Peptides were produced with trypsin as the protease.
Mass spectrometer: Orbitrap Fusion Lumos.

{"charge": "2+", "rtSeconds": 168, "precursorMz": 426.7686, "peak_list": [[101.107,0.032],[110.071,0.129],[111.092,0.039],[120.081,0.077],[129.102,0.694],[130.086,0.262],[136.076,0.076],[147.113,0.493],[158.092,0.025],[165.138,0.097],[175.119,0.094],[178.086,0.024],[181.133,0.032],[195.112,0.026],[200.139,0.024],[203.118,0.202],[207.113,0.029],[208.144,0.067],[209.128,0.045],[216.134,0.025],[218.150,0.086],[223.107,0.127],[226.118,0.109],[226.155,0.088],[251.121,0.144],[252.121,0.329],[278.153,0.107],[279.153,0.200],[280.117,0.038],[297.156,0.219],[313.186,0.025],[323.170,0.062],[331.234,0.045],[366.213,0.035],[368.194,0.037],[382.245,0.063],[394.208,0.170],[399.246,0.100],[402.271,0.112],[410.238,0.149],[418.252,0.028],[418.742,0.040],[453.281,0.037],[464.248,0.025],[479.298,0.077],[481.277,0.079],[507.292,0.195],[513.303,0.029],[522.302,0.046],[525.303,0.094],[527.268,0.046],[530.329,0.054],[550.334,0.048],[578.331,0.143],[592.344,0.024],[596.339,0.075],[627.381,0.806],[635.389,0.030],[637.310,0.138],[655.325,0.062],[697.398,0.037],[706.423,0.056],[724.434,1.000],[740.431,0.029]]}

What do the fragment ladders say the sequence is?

The precursor appears at m/z 426.7686 with charge 2+; its neutral mass is 851.523 Da.

y ions read from the C-terminal end; the starting point is water plus a proton (19.018):
y1 147.113: +128.095 = K
y2 218.150: +71.037 = A
y3 331.234: +113.084 = L/I
y4 402.271: +71.037 = A
y5 530.329: +128.058 = Q
y6 627.381: +97.052 = P
y7 724.434: +97.053 = P
Whole peptide (MH+) minus the last y ion: 128.10 = K

The b-ion series, read from the N-terminus, with a start of 1.007 (one proton):
b2 226.155: +225.148 = a gap (could be K + P, in either order)
b 522.302: +296.147 = a gap, not read here
b 635.389: +113.087 = L/I
b 706.423: +71.034 = A
From the last b ion up to MH+ less water: 128.10 = K

Answer: the peptide is KPPQALAK, with calculated mass 851.523 Da. The mass differences alone cannot distinguish L from I.

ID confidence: 99%
Labelled peaks: a1 at 101.107, y1-H2O at 129.102, y1-NH3 at 130.086, y1 at 147.113, internal PP at 195.112, y2-H2O at 200.139, b2-H2O at 208.144, b2-NH3 at 209.128, y2 at 218.150, internal PQ at 226.118, b2 at 226.155, internal PQA at 297.156, internal QAL at 313.186, internal PPQ at 323.170, y3 at 331.234, internal PPQA at 394.208, y4 at 402.271, internal PQAL at 410.238, precursor-NH3(2+) at 418.252, internal PQALA at 481.277, internal PPQAL at 507.292, y5-NH3 at 513.303, b5 at 522.302, y5 at 530.329, internal PPQALA at 578.331, y6 at 627.381, b6 at 635.389, b7 at 706.423, y7 at 724.434